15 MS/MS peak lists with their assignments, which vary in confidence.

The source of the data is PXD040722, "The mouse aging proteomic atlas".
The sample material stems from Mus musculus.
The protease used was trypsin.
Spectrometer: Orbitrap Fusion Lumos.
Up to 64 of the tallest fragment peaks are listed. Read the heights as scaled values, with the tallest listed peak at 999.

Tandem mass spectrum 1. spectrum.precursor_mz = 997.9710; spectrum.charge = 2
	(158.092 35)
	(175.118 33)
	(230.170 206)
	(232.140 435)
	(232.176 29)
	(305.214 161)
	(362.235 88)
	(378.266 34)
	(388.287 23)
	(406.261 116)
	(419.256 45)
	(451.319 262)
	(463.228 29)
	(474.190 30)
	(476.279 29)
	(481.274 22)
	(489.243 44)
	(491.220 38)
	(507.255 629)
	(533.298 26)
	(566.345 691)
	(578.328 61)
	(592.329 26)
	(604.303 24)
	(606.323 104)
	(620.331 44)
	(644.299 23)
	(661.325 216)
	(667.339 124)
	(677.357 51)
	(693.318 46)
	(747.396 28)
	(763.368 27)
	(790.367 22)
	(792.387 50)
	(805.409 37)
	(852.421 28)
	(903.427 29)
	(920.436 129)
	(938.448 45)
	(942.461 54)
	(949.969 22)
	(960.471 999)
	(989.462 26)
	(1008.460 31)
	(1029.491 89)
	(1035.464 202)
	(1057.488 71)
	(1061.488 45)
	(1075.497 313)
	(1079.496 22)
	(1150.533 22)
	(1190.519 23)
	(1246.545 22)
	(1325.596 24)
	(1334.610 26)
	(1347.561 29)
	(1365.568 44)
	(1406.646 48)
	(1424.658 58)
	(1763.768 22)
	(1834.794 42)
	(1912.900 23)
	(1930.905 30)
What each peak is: 175.118 = y1, 232.140 = y2, 491.220 = y5, 604.303 = y6, 661.325 = y7, 790.367 = y8, 960.471 = y10, 1075.497 = y11, 1190.519 = y12, 362.235 = b1, 419.256 = b2, 476.279 = b3, 533.298 = b4, 620.331 = b5, 677.357 = b6, 805.409 = b7, 920.436 = b8, 1035.464 = b9, 1334.610 = b12, 158.092 = y1-NH3, 474.190 = y5-NH3, 644.299 = y7-NH3, 942.461 = y10-H2O, 1057.488 = y11-H2O, 989.462 = prec-NH3++, 305.214 = intact tag
Peptide call: (+304.21)-GGGGSGQDN(+0.98)GLEGLGSDGR (99%)
PTMs: a TMTpro tag on the N-terminus and deamidation on N9 | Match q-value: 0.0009 | Source protein: U1 small nuclear ribonucleoprotein 70 kDa (Snrnp70, Q62376) | Protein positions: 404-422

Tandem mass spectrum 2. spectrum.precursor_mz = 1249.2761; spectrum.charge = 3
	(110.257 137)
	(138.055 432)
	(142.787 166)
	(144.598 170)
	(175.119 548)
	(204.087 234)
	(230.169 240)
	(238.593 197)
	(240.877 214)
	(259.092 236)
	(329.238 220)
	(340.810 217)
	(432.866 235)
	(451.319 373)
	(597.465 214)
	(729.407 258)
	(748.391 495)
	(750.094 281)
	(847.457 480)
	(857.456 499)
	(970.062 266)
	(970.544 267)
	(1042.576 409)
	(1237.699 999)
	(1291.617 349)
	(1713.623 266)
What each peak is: 175.119 = y1, 857.456 = y7, 970.544 = y8, 1237.699 = y11, 748.391 = b5, 847.457 = b6, 1291.617 = b11, 259.092 = internal EE
Peptide call: (+304.21)-GNNSAVGSNADLTIEEDEEEEPVALQQAQQVR with an M+1 precursor (90%)
PTMs: a TMTpro tag on the N-terminus | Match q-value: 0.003 | Source protein: Caveolae-associated protein 2 (Cavin2, Q63918) | Protein positions: 356-387

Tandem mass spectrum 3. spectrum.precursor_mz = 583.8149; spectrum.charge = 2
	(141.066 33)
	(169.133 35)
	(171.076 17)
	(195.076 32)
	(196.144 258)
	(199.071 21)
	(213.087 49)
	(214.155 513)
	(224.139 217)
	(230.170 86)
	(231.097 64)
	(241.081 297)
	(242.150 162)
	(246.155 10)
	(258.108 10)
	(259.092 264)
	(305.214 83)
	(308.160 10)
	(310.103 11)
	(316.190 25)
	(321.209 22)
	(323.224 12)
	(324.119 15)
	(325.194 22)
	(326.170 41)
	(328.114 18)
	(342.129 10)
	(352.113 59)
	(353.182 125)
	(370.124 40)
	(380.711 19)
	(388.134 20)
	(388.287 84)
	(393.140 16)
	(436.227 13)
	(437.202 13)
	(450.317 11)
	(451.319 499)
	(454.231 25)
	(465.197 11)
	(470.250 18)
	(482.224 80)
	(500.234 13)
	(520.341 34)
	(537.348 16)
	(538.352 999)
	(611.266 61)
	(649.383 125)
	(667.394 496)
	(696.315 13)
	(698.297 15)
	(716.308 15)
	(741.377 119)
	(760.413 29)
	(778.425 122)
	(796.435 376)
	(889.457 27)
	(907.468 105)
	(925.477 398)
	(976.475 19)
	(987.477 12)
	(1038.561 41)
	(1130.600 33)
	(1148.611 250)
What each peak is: 451.319 = y1, 538.352 = y2, 667.394 = y3, 796.435 = y4, 925.477 = y5, 1038.561 = y6, 242.150 = b2, 500.234 = b4, 716.308 = b6, 520.341 = y2-H2O, 649.383 = y3-H2O, 778.425 = y4-H2O, 907.468 = y5-H2O, 224.139 = b2-H2O, 353.182 = b3-H2O, 482.224 = b4-H2O, 611.266 = b5-H2O, 698.297 = b6-H2O, 214.155 = a2, 231.097 = internal EE-CO, 241.081 = internal EE-H2O, 259.092 = internal EE, 370.124 = internal EEE-H2O, 388.134 = internal EEE, 305.214 = intact tag
Peptide call: QLEEESK(+304.21) (99%)
PTMs: a TMTpro tag on K7 | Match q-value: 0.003

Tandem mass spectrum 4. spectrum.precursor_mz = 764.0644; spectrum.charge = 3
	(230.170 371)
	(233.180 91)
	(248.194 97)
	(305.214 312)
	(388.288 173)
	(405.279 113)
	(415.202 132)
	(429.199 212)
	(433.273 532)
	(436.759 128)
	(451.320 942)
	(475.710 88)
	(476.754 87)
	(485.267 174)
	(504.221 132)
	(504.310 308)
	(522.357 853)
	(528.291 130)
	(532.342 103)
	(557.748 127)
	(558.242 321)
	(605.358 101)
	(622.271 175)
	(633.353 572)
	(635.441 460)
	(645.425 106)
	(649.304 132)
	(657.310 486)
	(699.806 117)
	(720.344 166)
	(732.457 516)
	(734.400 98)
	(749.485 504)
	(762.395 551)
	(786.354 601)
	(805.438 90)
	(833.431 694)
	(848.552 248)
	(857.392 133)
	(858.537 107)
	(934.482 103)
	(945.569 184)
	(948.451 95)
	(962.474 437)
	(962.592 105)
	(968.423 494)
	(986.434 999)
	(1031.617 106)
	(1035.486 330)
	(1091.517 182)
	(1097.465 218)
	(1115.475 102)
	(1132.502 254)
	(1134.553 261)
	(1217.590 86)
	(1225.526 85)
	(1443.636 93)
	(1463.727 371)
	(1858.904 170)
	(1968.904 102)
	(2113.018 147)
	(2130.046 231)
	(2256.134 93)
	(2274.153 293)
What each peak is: 451.320 = y1, 522.357 = y2, 635.441 = y3, 749.485 = y4, 848.552 = y5, 962.592 = y6, 433.273 = b1, 504.310 = b2, 633.353 = b3, 762.395 = b4, 833.431 = b5, 962.474 = b6, 732.457 = y4-NH3, 945.569 = y6-NH3, 1031.617 = y7-H2O, 405.279 = a1, 605.358 = a3, 734.400 = a4, 805.438 = a5, 934.482 = a6, 305.214 = intact tag
Peptide call: (+304.21)-QAEEAEEQSNVNLAK(+304.21) and a sodium ion in place of a proton (+21.982 Da), position not fixed by the fragments (90%)

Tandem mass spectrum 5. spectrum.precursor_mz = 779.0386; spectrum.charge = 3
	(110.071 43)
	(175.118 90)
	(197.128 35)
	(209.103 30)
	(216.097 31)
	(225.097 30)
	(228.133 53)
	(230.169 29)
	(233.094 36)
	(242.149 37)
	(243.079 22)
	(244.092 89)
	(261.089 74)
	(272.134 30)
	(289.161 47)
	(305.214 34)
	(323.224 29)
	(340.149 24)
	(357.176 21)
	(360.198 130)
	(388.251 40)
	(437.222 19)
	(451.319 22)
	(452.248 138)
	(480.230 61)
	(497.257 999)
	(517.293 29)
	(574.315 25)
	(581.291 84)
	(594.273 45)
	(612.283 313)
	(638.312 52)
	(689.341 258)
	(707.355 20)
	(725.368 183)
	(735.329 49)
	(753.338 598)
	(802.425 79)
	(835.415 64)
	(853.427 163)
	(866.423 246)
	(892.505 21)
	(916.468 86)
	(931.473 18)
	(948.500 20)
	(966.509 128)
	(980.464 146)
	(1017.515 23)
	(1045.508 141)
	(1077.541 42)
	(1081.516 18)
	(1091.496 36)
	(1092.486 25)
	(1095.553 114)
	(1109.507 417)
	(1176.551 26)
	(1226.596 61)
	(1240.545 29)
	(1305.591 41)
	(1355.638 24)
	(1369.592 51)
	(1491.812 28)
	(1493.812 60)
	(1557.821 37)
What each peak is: 175.118 = y1, 289.161 = y2, 360.198 = y3, 497.257 = y4, 612.283 = y5, 725.368 = y6, 853.427 = y7, 966.509 = y8, 1095.553 = y9, 1226.596 = y10, 1355.638 = y11, 452.248 = b1, 581.291 = b2, 638.312 = b3, 753.338 = b4, 866.423 = b5, 980.464 = b6, 1109.507 = b7, 1240.545 = b8, 1369.592 = b9, 272.134 = y2-NH3, 480.230 = y4-NH3, 1077.541 = y9-H2O, 517.293 = b2-CH4SO, 574.315 = b3-CH4SO, 689.341 = b4-CH4SO, 802.425 = b5-CH4SO, 916.468 = b6-CH4SO, 1045.508 = b7-CH4SO, 1091.496 = b7-H2O, 1092.486 = b7-NH3, 1176.551 = b8-CH4SO, 1305.591 = b9-CH4SO, 1081.516 = a7, 209.103 = internal HA, 216.097 = internal NE-CO, 228.133 = internal LN, 233.094 = internal EM-CO, 242.149 = internal IQ, 243.079 = internal EM-H2O, 244.092 = internal NE, 261.089 = internal EM, 357.176 = internal LNE, 110.071 = imm(H), 305.214 = intact tag
Peptide call: (+304.21)-M(+15.99)EGDLNEMEIQLN(+0.98)HANR (99%)
PTMs: a TMTpro tag on the N-terminus, oxidation on M1 and deamidation on N13 | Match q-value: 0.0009

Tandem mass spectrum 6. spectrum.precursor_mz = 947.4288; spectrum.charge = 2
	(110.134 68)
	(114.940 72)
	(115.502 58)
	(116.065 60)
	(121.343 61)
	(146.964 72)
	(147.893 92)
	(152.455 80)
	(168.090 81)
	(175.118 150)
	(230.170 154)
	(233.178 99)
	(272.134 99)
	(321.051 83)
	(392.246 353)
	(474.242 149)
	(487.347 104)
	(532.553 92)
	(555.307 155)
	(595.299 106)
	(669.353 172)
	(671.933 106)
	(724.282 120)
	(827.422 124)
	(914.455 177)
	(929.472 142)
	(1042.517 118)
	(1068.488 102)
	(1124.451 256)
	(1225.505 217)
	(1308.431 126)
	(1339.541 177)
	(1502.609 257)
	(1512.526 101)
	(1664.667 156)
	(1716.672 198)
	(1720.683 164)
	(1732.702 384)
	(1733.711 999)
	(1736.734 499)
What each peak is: 175.118 = y1, 474.242 = y4, 724.282 = y6, 1124.451 = y10, 1225.505 = y11, 1339.541 = y12, 1502.609 = y13, 392.246 = b1, 555.307 = b2, 669.353 = b3, 827.422 = b5, 914.455 = b6, 1042.517 = b7, 272.134 = y2-NH3
Peptide call: [+304.2071]-SYNTGSQQTC[+45.9877]ANNR (90%)
Source protein: Nidogen-1 (Nid1, P10493) | Protein positions: 379-392

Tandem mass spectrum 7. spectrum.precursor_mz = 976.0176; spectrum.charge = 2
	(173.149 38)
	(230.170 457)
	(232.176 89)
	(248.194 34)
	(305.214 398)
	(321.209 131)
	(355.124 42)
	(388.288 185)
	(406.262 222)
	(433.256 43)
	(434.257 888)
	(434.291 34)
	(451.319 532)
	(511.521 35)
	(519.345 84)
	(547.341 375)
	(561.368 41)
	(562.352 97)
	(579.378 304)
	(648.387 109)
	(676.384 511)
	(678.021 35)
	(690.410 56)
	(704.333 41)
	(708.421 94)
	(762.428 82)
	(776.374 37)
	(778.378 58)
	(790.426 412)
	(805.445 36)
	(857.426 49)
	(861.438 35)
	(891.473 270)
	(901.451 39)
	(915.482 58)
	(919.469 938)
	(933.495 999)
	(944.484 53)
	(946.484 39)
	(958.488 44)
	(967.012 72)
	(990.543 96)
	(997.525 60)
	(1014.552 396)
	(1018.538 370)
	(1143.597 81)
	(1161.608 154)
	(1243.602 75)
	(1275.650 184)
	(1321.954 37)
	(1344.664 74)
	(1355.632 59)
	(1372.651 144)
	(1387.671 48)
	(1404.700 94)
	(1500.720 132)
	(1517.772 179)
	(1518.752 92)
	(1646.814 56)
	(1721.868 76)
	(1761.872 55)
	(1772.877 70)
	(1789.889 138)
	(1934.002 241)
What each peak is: 451.319 = y1, 579.378 = y2, 708.421 = y3, 933.495 = y5, 1161.608 = y7, 1275.650 = y8, 1404.700 = y9, 1517.772 = y10, 434.257 = b1, 547.341 = b2, 676.384 = b3, 790.426 = b4, 919.469 = b5, 1018.538 = b6, 1243.602 = b8, 1372.651 = b9, 1500.720 = b10, 434.291 = y1-NH3, 561.368 = y2-H2O, 562.352 = y2-NH3, 690.410 = y3-H2O, 805.445 = y4-NH3, 915.482 = y5-H2O, 1014.552 = y6-H2O, 1143.597 = y7-H2O, 1387.671 = y9-NH3, 901.451 = b5-H2O, 1355.632 = b9-NH3, 406.262 = a1, 519.345 = a2, 648.387 = a3, 762.428 = a4, 891.473 = a5, 990.543 = a6, 1344.664 = a9, 967.012 = prec-H2O++, 355.124 = internal E(-18.01)NE, 305.214 = intact tag
Peptide call: (+304.21)-ELENEVE(-18.01)NEQK(+304.21) (90%)
PTMs: a TMTpro tag on the N-terminus, dehydration on E7 and a TMTpro tag on K11 | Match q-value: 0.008

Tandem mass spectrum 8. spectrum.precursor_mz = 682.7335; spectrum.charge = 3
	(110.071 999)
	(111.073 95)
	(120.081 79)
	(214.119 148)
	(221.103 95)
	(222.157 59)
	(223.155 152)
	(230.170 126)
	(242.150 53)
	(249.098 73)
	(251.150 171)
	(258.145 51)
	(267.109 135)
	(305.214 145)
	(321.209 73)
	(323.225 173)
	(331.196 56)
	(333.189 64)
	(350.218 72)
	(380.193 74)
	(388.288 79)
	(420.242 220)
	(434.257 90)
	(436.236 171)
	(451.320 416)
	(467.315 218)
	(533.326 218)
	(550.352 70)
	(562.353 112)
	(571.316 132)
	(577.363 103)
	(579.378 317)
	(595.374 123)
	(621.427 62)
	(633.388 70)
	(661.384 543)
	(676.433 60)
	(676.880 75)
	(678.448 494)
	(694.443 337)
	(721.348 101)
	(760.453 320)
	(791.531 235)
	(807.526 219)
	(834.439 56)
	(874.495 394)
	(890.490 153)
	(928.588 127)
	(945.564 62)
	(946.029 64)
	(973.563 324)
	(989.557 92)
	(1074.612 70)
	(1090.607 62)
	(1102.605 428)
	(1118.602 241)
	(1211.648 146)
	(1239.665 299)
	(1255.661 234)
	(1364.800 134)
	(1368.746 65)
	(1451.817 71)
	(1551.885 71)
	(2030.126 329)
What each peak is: 451.320 = y1, 579.378 = y2, 678.448 = y3, 791.531 = y4, 420.242 = b1, 533.326 = b2, 661.384 = b3, 760.453 = b4, 874.495 = b5, 973.563 = b6, 1102.605 = b7, 1255.661 = b8, 1368.746 = b9, 562.353 = y2-NH3, 633.388 = a3, 945.564 = a6, 1074.612 = a7, 214.119 = internal VN, 242.150 = internal LQ, 110.071 = imm(H), 305.214 = intact tag, 111.073 = imm(H) M+1
Peptide call: (+304.21)-DLQVNVEH(+15.99)LVQK(+304.21) (45%)

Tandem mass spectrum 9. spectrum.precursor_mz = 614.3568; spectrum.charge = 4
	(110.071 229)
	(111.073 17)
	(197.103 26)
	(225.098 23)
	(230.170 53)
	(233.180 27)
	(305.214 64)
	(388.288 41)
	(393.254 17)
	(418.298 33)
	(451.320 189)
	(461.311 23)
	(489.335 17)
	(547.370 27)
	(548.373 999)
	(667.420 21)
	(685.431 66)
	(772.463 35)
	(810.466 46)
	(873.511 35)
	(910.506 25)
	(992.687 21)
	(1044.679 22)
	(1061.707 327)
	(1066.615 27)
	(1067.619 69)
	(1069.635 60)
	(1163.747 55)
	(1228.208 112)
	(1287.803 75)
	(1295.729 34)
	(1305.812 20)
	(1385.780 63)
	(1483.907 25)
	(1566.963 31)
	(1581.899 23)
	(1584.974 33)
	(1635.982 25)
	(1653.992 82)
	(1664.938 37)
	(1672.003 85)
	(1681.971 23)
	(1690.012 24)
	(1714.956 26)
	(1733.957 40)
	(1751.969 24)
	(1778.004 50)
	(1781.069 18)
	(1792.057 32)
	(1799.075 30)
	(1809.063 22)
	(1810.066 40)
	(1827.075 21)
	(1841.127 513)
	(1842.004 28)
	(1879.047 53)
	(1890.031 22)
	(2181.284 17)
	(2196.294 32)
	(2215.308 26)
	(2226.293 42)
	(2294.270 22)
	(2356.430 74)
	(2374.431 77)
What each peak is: 451.320 = y1, 548.373 = y2, 685.431 = y3, 772.463 = y4, 873.511 = y5, 1069.635 = y7, 1295.729 = y9, 461.311 = b1, 992.687 = b3, 1385.780 = b6, 1581.899 = b8, 667.420 = y3-H2O, 1061.707 = b4-H3PO4, 1287.803 = b6-H3PO4, 1584.974 = b9-H3PO4, 1664.938 = b9-H2O, 1672.003 = b10-H3PO4, 1751.969 = b10-H2O, 1809.063 = b11-H3PO4, 197.103 = internal SH-CO, 225.098 = internal SH, 110.071 = imm(H), 305.214 = intact tag, 111.073 = imm(H) M+1, 1810.066 = b11-H3PO4 M+1
Peptide call: (+304.21)-RVK(+304.21)S(+79.97)PEPVTSHPK(+304.21) (99%)
PTMs: a TMTpro tag on the N-terminus, a TMTpro tag on K3, phosphorylation on S4 and a TMTpro tag on K13 | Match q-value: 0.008 | Source protein: Titin (Ttn, A2ASS6) | Protein positions: 34473-34485

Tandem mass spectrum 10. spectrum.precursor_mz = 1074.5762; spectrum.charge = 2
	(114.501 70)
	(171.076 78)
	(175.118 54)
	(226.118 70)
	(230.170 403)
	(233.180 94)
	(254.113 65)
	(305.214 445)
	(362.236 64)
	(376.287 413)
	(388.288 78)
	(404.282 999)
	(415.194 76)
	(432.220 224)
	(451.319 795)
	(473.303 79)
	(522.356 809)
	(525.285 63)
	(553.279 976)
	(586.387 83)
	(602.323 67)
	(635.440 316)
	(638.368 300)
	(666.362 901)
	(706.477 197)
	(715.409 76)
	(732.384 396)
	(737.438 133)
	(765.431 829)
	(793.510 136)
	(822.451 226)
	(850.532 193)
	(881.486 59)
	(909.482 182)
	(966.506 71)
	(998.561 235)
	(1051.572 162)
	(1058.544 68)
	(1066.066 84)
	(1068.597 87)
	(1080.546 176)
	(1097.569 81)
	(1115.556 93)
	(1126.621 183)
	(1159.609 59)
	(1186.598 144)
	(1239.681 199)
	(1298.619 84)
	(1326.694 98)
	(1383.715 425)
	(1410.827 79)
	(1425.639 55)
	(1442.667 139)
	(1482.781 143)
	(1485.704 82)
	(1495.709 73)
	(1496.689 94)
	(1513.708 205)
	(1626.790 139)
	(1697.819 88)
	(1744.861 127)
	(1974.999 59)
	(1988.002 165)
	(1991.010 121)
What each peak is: 451.319 = y1, 522.356 = y2, 635.440 = y3, 706.477 = y4, 793.510 = y5, 850.532 = y6, 1068.597 = y7, 1326.694 = y10, 1383.715 = y11, 1482.781 = y12, 1744.861 = y14, 404.282 = b1, 553.279 = b2, 666.362 = b3, 765.431 = b4, 822.451 = b5, 909.482 = b6, 966.506 = b7, 1080.546 = b8, 1298.619 = b9, 1442.667 = b11, 1513.708 = b12, 1626.790 = b13, 1697.819 = b14, 1051.572 = y7-NH3, 1425.639 = b11-NH3, 1495.709 = b12-H2O, 1496.689 = b12-NH3, 376.287 = a1, 525.285 = a2, 638.368 = a3, 737.438 = a4, 881.486 = a6, 1485.704 = a12, 1066.066 = prec-NH3++, 305.214 = intact tag
Peptide call: [+304.2071]-VC[+45.9877]IVGSGNW[+31.9898]GSAIAK[+304.2071] (40%)

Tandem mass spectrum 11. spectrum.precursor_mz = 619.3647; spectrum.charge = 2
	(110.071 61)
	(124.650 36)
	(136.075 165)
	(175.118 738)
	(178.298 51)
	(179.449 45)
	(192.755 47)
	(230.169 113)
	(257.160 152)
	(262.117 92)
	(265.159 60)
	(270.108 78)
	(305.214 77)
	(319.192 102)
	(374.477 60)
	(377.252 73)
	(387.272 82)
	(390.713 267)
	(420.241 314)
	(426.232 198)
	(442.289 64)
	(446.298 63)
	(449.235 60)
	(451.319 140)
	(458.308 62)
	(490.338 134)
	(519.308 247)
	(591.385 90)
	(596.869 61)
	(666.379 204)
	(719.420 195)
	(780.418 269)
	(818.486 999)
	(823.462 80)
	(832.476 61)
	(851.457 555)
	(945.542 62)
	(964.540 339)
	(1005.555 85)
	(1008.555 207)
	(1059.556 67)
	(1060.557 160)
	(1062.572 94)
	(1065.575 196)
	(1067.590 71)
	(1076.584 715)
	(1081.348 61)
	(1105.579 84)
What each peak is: 175.118 = y1, 387.272 = y3, 458.308 = y4, 719.420 = y6, 818.486 = y7, 420.241 = b1, 519.308 = b2, 666.379 = b3, 780.418 = b4, 851.457 = b5, 964.540 = b6, 257.160 = y2-NH3, 823.462 = a5, 262.117 = internal FN, 305.214 = intact tag
Peptide call: (+304.21)-N(+0.98)VFNALVR (99%)
PTMs: a TMTpro tag on the N-terminus and deamidation on N1 | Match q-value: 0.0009 | Source protein: Mitochondrial 2-oxoglutarate/malate carrier protein (Slc25a11, Q9CR62) | Protein positions: 163-170

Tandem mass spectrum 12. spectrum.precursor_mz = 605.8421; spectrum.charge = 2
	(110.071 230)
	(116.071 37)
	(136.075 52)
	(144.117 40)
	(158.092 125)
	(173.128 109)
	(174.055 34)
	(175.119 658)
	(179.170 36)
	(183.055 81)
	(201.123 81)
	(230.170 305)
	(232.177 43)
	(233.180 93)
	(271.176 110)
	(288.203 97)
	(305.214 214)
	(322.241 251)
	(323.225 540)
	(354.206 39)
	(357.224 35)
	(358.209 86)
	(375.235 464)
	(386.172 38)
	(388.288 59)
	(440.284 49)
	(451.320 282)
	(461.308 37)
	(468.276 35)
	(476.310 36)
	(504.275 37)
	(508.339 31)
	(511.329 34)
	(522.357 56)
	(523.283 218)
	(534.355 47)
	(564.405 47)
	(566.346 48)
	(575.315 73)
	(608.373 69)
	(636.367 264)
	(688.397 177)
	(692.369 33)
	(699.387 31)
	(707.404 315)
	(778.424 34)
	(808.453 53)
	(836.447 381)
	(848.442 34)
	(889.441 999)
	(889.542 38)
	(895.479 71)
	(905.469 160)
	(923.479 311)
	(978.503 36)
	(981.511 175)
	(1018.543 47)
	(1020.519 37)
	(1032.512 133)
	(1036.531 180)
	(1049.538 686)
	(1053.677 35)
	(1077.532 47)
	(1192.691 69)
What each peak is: 175.119 = y1, 288.203 = y2, 375.235 = y3, 504.275 = y4, 575.315 = y5, 688.397 = y6, 523.283 = b1, 636.367 = b2, 707.404 = b3, 836.447 = b4, 923.479 = b5, 158.092 = y1-NH3, 271.176 = y2-NH3, 357.224 = y3-H2O, 358.209 = y3-NH3, 905.469 = b5-H2O, 1018.543 = b6-H2O, 608.373 = a2, 808.453 = a4, 895.479 = a5, 305.214 = intact tag
Peptide call: (+304.21)-W(+31.99)LAESIR (90%)
PTMs: a TMTpro tag on the N-terminus and dioxidation on W1 | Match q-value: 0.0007 | Source protein: Thiosulfate sulfurtransferase (Tst, P52196) | Protein positions: 15-21

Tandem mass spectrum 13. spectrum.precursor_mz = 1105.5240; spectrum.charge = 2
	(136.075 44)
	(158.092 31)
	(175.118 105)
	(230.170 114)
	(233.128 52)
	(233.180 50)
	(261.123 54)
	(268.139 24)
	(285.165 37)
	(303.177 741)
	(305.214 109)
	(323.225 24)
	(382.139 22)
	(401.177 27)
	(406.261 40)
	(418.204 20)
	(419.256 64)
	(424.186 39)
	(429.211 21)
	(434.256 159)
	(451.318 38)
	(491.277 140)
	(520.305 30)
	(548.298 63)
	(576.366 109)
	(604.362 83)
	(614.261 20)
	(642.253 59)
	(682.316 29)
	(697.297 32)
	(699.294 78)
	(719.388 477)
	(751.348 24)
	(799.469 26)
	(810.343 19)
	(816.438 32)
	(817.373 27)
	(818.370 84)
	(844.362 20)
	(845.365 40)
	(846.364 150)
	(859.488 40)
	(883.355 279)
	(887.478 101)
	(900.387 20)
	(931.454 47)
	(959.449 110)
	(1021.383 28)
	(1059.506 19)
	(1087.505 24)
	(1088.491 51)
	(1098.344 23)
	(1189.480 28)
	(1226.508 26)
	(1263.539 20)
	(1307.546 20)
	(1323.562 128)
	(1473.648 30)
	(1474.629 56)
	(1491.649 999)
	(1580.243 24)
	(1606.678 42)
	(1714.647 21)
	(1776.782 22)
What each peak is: 175.118 = y1, 303.177 = y2, 418.204 = y3, 682.316 = y5, 900.387 = y6, 1226.508 = y8, 1323.562 = y9, 1491.649 = y11, 1606.678 = y12, 1776.782 = y14, 434.256 = b1, 491.277 = b2, 604.362 = b3, 719.388 = b4, 816.438 = b5, 887.478 = b6, 158.092 = y1-NH3, 285.165 = y2-H2O, 401.177 = y3-NH3, 883.355 = y6-NH3, 1473.648 = y11-H2O, 1474.629 = y11-NH3, 406.261 = a1, 576.366 = a3, 859.488 = a6, 233.128 = internal PY-CO, 261.123 = internal PY, 382.139 = internal YW(+31.99), 424.186 = internal PYY, 429.211 = internal PAPY, 642.253 = internal PYYW(+31.99), 810.343 = internal PAPYYW(+31.99), 136.075 = imm(Y), 305.214 = intact tag
Peptide call: (+304.21)-EGIDPAPYYW(+31.99)YTDQR (90%)
PTMs: a TMTpro tag on the N-terminus and dioxidation on W10 | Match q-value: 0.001 | Source protein: Asparagine--tRNA ligase, cytoplasmic (Nars1, Q8BP47) | Protein positions: 503-517

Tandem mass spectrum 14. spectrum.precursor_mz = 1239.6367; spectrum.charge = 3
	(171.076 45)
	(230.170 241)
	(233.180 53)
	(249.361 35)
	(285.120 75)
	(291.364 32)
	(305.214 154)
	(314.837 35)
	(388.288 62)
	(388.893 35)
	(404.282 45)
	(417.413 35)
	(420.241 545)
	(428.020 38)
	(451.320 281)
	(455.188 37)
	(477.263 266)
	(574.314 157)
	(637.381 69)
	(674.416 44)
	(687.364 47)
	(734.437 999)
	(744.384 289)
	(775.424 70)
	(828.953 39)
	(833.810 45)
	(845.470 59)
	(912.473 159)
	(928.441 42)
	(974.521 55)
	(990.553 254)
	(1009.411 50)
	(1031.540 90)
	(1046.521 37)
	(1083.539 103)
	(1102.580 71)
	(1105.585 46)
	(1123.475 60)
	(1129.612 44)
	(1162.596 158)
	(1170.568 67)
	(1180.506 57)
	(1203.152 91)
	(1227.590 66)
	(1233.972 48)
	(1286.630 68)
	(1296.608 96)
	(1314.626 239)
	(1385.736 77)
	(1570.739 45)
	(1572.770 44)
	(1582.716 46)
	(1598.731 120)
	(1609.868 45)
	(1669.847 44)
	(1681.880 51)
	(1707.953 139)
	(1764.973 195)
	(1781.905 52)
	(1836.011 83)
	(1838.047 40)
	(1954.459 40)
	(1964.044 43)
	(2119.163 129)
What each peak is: 451.320 = y1, 637.381 = y3, 734.437 = y4, 990.553 = y7, 1105.585 = y8, 1162.596 = y9, 1707.953 = y11, 1764.973 = y12, 1836.011 = y13, 2119.163 = y16, 420.241 = b1, 477.263 = b2, 574.314 = b3, 687.364 = b4, 744.384 = b5, 912.473 = b7, 1083.539 = b9, 1170.568 = b10, 1227.590 = b11, 1314.626 = b12, 1598.731 = b15, 845.470 = y5-NH3, 1296.608 = b12-H2O, 1286.630 = a12, 1570.739 = a15, 171.076 = internal P(+15.99)G, 285.120 = internal P(+15.99)GN, 455.188 = internal P(+15.99)GNP(+15.99)G, 674.416 = internal AGP(+15.99)K(+304.21), 305.214 = intact tag
Peptide call: (+304.21)-DGPP(+15.99)GPAGNSGSP(+15.99)GNP(+15.99)GIAGP(+15.99)K(+304.21)GDAGQPGEK(+304.21) (75%)

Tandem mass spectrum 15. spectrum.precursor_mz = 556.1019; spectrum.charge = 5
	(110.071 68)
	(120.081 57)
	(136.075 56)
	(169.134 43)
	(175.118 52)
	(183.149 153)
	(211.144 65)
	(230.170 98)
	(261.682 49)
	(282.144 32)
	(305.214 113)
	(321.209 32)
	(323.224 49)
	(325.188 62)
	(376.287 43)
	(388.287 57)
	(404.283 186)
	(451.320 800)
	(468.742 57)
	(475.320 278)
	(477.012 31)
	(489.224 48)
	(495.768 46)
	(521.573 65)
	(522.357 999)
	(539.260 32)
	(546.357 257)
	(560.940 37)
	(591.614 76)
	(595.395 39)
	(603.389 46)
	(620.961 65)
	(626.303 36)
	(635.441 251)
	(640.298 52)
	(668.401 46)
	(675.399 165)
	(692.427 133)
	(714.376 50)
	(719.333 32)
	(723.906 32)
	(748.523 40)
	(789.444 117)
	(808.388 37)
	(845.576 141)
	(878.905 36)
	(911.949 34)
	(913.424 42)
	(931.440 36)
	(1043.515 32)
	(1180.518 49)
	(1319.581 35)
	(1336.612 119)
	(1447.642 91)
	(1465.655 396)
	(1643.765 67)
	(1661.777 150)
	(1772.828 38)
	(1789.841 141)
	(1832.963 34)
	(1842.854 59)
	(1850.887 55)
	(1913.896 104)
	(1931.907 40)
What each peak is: no assignments
Peptide call: no reliable match